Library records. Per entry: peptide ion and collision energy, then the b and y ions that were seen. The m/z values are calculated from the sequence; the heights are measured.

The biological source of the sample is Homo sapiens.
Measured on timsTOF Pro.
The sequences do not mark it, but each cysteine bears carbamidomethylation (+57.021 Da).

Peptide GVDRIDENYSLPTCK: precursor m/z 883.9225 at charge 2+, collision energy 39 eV
307.14:90 "y2"
505.24:16 "y4"
618.33:81 "y5"
656.34:100 "b6"
868.42:82 "y7"
1149.52:88 "b10"

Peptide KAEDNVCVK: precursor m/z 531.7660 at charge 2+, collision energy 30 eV
246.18:93 "y2"
406.21:53 "y3"
444.21:73 "b4"
505.28:93 "y4"
558.25:96 "b5"
619.32:73 "y5"
657.32:69 "b6"
734.35:56 "y6"
817.35:100 "b7"
863.39:20 "y7"
916.42:49 "b8"
934.43:24 "y8"

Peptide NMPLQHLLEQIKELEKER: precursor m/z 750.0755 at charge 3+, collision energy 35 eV
343.14:38 "b3"
402.22:29 "y6^2"
432.26:91 "y3"
456.23:17 "b4"
466.26:44 "y7^2"
538.78:26 "b9^2"
561.30:32 "y4"
584.29:23 "b5"
586.84:100 "y9^2"
602.81:69 "b10^2"
651.36:39 "y10^2"
659.35:17 "b11^2"
674.38:33 "y5"
707.90:35 "y11^2"
764.44:8 "y12^2"
803.43:18 "y6"
832.97:43 "y13^2"
834.43:45 "b7"
897.00:50 "y14^2"
931.52:41 "y7"
947.51:41 "b8"
953.54:51 "y15^2"
1002.07:48 "y16^2"
1044.60:17 "y8"
1067.59:17 "y17^2"
1076.56:22 "b9"
1301.71:15 "y10"
1414.79:30 "y11"

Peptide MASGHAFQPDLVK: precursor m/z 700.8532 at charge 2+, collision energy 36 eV
246.18:44 "y2"
347.14:29 "b4"
359.27:30 "y3"
484.20:53 "b5"
555.23:56 "b6"
571.34:100 "y5"
699.40:14 "y6"
702.30:45 "b7"
830.36:43 "b8"
846.47:28 "y7"
917.51:16 "y8"
1042.44:31 "b10"
1054.57:28 "y9"
1111.59:14 "y10"
1155.53:36 "b11"
1254.59:7 "b12"

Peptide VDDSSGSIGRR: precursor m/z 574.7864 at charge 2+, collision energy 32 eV
330.13:44 "b3"
501.33:12 "y4"
588.36:25 "y5"
645.38:37 "y6"
732.41:44 "y7"
819.44:10 "y8"
934.47:100 "y9"
974.45:39 "b10"

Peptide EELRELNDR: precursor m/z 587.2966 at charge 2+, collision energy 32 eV
259.09:76 "b2"
404.19:43 "y3"
517.27:27 "y4"
528.28:100 "b4"
646.32:42 "y5"
657.32:48 "b5"
770.40:34 "b6"
884.45:18 "b7"
999.47:55 "b8"

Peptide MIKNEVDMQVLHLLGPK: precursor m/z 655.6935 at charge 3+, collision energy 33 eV
244.17:21 "y2"
245.13:14 "b2"
301.19:48 "y3"
332.71:20 "y6^2"
373.23:13 "b3"
389.25:20 "y7^2"
414.27:62 "y4"
415.71:18 "b7^2"
438.79:19 "y8^2"
481.23:17 "b8^2"
487.27:29 "b4"
502.82:7 "y9^2"
527.36:67 "y5"
545.26:17 "b9^2"
568.34:18 "y10^2"
594.79:20 "b10^2"
616.31:12 "b5"
625.85:17 "y11^2"
664.41:100 "y6"
675.38:7 "y12^2"
715.38:17 "b6"
719.86:18 "b12^2"
739.91:24 "y13^2"
776.40:15 "b13^2"
777.50:72 "y7"
796.93:66 "y14^2"
830.41:24 "b7"
832.95:16 "b14^2"
860.97:57 "y15^2"
861.46:29 "b15^2"
876.57:32 "y8"
917.52:17 "y16^2"
961.45:4 "b8"
1004.63:54 "y9"
1089.51:8 "b9"
1135.67:11 "y10"
1188.58:3 "b10"
1250.69:29 "y11"
1301.66:7 "b11"
1349.76:3 "y12"
1478.80:3 "y13"

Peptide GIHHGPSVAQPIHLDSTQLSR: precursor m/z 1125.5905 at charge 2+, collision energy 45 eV
308.17:40 "b3"
445.23:56 "b4"
502.25:20 "b5"
691.37:22 "y6"
785.41:54 "b8"
984.50:56 "b10"
1056.54:74 "y9"
1194.64:100 "b12"

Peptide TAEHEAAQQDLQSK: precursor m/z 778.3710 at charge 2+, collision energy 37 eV
234.14:73 "y2"
302.13:28 "b3"
362.20:31 "y3"
439.19:87 "b4"
475.29:44 "y4"
568.24:100 "b5"
590.31:52 "y5"
639.27:94 "b6"
710.31:78 "b7"
718.37:17 "y6"
838.37:40 "b8"
846.43:32 "y7"
917.47:40 "y8"
966.43:13 "b9"
988.51:38 "y9"
1081.45:31 "b10"
1117.55:28 "y10"
1194.54:36 "b11"
1254.61:25 "y11"
1322.60:18 "b12"
1383.65:15 "y12"
1409.63:14 "b13"

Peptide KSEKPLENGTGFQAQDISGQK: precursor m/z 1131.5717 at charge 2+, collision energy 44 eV
473.27:17 "b4"
532.31:40 "y5"
647.34:100 "y6"
812.45:63 "b7"
926.49:48 "b8"
974.49:68 "y9"
983.52:98 "b9"
1084.56:63 "b10"
1178.58:44 "y11"